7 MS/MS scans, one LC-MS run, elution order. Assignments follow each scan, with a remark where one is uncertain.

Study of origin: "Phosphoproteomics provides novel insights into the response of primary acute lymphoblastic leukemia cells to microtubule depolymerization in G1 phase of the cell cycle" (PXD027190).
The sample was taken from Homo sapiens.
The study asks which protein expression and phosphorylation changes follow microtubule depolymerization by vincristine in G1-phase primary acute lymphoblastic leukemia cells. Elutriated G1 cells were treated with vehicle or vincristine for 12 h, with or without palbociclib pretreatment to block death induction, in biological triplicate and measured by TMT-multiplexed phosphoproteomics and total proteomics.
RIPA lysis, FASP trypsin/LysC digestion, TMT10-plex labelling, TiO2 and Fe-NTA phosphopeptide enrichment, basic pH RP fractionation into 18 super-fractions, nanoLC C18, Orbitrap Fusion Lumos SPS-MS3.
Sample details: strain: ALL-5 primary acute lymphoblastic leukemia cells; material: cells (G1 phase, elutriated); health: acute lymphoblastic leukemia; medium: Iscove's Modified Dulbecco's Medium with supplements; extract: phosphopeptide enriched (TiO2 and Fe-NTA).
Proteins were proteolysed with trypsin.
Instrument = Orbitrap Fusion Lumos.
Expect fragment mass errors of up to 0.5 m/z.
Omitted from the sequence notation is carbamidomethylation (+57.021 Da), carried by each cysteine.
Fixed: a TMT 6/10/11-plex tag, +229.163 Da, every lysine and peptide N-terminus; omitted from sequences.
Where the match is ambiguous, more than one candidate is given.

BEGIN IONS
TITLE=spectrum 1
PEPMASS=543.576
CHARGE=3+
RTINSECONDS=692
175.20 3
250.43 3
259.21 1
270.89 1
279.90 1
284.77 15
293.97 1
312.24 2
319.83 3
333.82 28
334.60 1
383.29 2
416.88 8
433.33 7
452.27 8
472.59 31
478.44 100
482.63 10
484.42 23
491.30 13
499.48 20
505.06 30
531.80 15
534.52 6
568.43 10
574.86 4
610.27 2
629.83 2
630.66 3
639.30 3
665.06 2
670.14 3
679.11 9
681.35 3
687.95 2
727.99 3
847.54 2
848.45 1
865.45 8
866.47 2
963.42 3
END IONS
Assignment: LRS(ph)PSNDS(ph)AHR, probable
Bonds covered: 4 of 10; Precursor neutral mass: 1627.706 Da
Fragment matches: 499.48 (b2) | 284.77 (b3-H3PO4^2+) | 491.30 (b7-H3PO4^2+) | 482.63 (y8^2+ or b6^2+) | 568.43 (b3-H3PO4) | 679.11 (b10-H3PO4^2+) | 865.45 (y8-H3PO4) | 416.88 (b5-H2O^2+) | 452.27 (y4-H3PO4) | 433.33 (y8-H3PO4^2+) | 574.86 (b8-H3PO4^2+) | 727.99 (b10^2+) | 175.20 (y1) | 250.43 (b2^2+) | 963.42 (y8) | 681.35 (y6-H3PO4) | 383.29 (y3)

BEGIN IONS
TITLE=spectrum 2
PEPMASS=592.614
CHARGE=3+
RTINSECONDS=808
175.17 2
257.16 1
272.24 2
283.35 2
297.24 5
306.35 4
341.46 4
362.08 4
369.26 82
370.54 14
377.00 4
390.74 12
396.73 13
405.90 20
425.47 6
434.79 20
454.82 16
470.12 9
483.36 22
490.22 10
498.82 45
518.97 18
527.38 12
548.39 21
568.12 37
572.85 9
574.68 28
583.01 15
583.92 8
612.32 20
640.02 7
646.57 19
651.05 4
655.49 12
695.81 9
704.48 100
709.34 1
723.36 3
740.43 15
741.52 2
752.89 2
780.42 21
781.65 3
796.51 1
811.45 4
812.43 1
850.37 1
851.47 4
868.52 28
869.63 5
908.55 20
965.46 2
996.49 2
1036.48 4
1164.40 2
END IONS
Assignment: AGSS(ph)PAQGAQNEPPR, likely; or AGS(ph)SPAQGAQNEPPR, unlikely
Same sequence; the site is what is uncertain.
Precursor neutral mass: 1774.820 Da
Fragment matches for the leading candidate: 704.48 (b12^2+) | 369.26 (y3) | 498.82 (y9^2+) | 868.52 (y8) | 483.36 (b8^2+) | 780.42 (b6) | 612.32 (y5 or b4) | 405.90 (b7-H3PO4^2+) | 908.55 (b7) | 518.97 (b9^2+) | 454.82 (b7^2+) | 583.01 (y11^2+ or b10^2+) | 740.43 (y6) | 655.49 (b12-H3PO4^2+) | 390.74 (b6^2+) | 470.12 (b9-H3PO4^2+) | 640.02 (b11^2+) | 869.63 (y8 M+1) | 851.47 (y8-NH3) | 1036.48 (b9) | 811.45 (y7) | 723.36 (y6-NH3) | 996.49 (y9) | 272.24 (y2) | 741.52 (y6 M+1) | 175.17 (y1) | 965.46 (b8) | 709.34 (b5) | 812.43 (y7 M+1)

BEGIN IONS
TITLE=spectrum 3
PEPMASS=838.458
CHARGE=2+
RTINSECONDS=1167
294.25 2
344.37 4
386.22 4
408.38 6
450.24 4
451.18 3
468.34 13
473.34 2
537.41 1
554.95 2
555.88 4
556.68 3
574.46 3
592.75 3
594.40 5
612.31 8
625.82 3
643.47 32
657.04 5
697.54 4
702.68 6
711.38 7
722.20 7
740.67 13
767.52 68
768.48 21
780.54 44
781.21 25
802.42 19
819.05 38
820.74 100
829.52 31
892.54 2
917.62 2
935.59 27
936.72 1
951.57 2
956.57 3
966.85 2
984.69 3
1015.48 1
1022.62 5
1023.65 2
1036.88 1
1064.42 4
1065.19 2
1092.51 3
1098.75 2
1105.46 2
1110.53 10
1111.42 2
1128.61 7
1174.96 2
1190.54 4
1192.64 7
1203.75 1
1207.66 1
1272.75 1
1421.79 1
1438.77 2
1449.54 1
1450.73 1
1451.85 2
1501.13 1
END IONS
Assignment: RSTS(ph)PIIGSPPVR, probable; or RST(ph)SPIIGSPPVR, unlikely
Same sequence; the site is what is uncertain.
Bonds covered: 6 of 12; Precursor neutral mass: 1674.901 Da
Fragment matches for the leading candidate: 643.47 (b4-H3PO4) | 829.52 (prec-H2O^2+) | 935.59 (y9) | 740.67 (b5-H3PO4) | 468.34 (y4) | 1110.53 (b9-H3PO4) | 612.31 (y6) | 1192.64 (y12-H3PO4) | 702.68 (b12-H3PO4^2+) | 594.40 (y6-H2O) | 450.24 (y4-H2O) | 1190.54 (b9-H2O) | 386.22 (b1) | 1064.42 (b7) | 555.88 (b9-H3PO4^2+) | 574.46 (b3) | 1105.46 (y11-H3PO4) | 917.62 (y9-H2O) | 951.57 (b6) | 1111.42 (b9-H3PO4 M+1) | 1023.65 (b8-H3PO4) | 1207.66 (b10-H3PO4) | 936.72 (y9 M+1)

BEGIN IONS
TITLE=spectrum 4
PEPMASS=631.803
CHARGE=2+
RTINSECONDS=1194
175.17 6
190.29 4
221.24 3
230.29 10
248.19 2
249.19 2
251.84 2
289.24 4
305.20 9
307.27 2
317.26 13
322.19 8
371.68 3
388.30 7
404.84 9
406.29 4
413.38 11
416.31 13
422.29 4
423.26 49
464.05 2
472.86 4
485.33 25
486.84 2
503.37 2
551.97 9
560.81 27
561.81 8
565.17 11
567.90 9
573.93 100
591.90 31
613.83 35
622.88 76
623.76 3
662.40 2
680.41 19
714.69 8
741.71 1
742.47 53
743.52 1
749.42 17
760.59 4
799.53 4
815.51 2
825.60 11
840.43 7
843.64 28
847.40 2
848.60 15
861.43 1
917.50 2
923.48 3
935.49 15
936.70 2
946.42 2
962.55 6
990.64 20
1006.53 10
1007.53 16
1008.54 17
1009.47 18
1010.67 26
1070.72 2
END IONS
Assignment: SVS(ph)QETFR, confident
Bonds covered: 6 of 7; Precursor neutral mass: 1261.591 Da
Fragment matches: 622.88 (prec-H2O^2+) | 742.47 (b5-H3PO4) | 423.26 (y3) | 843.64 (b6-H3PO4) | 485.33 (b3-H3PO4) | 990.64 (b7-H3PO4) | 680.41 (y5) | 749.42 (y6-H3PO4) | 848.60 (y7-H3PO4) | 416.31 (b2) | 317.26 (b1) | 565.17 (b3-H2O) | 305.20 (y2-NH3) | 322.19 (y2) | 840.43 (b5) | 388.30 (a2) | 175.17 (y1) | 406.29 (y3-NH3) | 289.24 (a1) | 923.48 (b6-H2O) | 946.42 (y7) | 662.40 (y5-H2O) | 743.52 (b5-H3PO4 M+1)

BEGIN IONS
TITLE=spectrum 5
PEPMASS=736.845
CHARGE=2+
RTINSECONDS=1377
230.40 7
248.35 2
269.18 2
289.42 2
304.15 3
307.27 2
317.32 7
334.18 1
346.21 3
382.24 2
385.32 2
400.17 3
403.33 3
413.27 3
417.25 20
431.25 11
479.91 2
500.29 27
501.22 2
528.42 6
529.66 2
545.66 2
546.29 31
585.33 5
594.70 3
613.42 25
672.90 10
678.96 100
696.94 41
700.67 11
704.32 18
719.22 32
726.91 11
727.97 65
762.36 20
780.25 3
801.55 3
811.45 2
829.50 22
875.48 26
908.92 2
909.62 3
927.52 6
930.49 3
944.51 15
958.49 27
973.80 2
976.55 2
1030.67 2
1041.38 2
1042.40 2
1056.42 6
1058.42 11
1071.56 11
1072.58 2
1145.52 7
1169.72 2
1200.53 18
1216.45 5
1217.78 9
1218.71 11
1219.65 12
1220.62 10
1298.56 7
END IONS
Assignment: SNS(ph)ISEELER, confident
Bonds covered: 8 of 9; Precursor neutral mass: 1471.675 Da
Fragment matches: 727.97 (prec-H2O^2+) | 546.29 (y4) | 958.49 (b7-H3PO4) | 500.29 (b3-H3PO4) | 875.48 (y7) | 613.42 (b4-H3PO4) | 829.50 (b6-H3PO4) | 417.25 (y3) | 762.36 (y6) | 1200.53 (b9-H3PO4) | 944.51 (y8-H3PO4) | 1058.42 (y9-H3PO4) | 1071.56 (b8-H3PO4) | 431.25 (b2) | 317.32 (b1) | 1298.56 (b9) | 927.52 (b6) | 528.42 (y4-H2O) | 1056.42 (b7) | 780.25 (b5-H2O) | 413.27 (b2-H2O) | 403.33 (a2) | 400.17 (y3-NH3) | 304.15 (y2) | 1072.58 (b8-H3PO4 M+1) | 501.22 (b3-H3PO4 M+1)

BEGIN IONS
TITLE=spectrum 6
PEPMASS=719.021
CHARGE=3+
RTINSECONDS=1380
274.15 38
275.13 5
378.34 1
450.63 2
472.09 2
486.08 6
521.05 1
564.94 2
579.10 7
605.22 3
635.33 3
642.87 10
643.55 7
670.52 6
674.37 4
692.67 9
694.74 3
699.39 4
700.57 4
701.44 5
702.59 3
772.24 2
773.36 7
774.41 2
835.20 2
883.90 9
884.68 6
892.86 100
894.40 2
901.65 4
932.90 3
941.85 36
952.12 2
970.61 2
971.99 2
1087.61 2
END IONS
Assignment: RGALQGSAWQVS(ph)SEDVR, likely; or RGALQGSAWQVSS(ph)EDVR, unlikely
Same sequence; the site is what is uncertain.
Precursor neutral mass: 2154.041 Da
Fragment matches for the leading candidate: 892.86 (b15-H3PO4^2+) | 274.15 (y2) | 941.85 (b15^2+ or b16-H3PO4^2+) | 642.87 (b10^2+) | 883.90 (b14^2+) | 692.67 (b11^2+) | 579.10 (b9^2+) | 773.36 (y7-H3PO4) | 674.37 (y6-H3PO4) | 605.22 (y5) | 970.61 (b8) | 774.41 (y7-H3PO4 M+1) | 1087.61 (y9-H3PO4)

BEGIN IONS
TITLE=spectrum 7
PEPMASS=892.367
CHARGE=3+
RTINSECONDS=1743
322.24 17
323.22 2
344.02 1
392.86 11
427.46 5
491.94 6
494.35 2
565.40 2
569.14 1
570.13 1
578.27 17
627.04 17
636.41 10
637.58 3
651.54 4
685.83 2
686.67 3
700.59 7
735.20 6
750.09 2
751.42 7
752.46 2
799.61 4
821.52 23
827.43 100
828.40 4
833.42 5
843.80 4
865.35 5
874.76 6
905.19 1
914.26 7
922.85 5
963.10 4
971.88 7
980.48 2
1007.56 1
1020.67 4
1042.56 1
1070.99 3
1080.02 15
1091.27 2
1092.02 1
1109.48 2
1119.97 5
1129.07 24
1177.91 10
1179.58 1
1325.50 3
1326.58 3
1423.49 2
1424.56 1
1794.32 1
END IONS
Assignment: LARVDS(ph)EGDFS(ph)ENDDAAGDFR, confident
Bonds covered: 10 of 20; Precursor neutral mass: 2674.079 Da
Fragment matches: 578.27 (b9-H3PO4^2+) | 627.04 (b9^2+) | 322.24 (y2) | 392.86 (b5^2+) | 1177.91 (b19^2+) | 636.41 (y6) | 914.26 (b14-H3PO4^2+) | 700.59 (b10^2+) | 751.42 (y7) | 971.88 (b15-H3PO4^2+) | 491.94 (b7-H3PO4^2+) | 735.20 (b11-H3PO4^2+) | 1119.97 (b18^2+) | 427.46 (b6-H3PO4^2+) | 963.10 (b14^2+) | 799.61 (b12-H3PO4^2+) | 1020.67 (b15^2+) | 1325.50 (y12-H3PO4) | 1326.58 (y12-H3PO4 M+1) | 1070.99 (b18-H3PO4^2+) | 637.58 (y6 M+1) | 980.48 (y9) | 494.35 (y4) | 1109.48 (y10) | 1423.49 (y12) | 752.46 (y7 M+1) | 1424.56 (y12 M+1)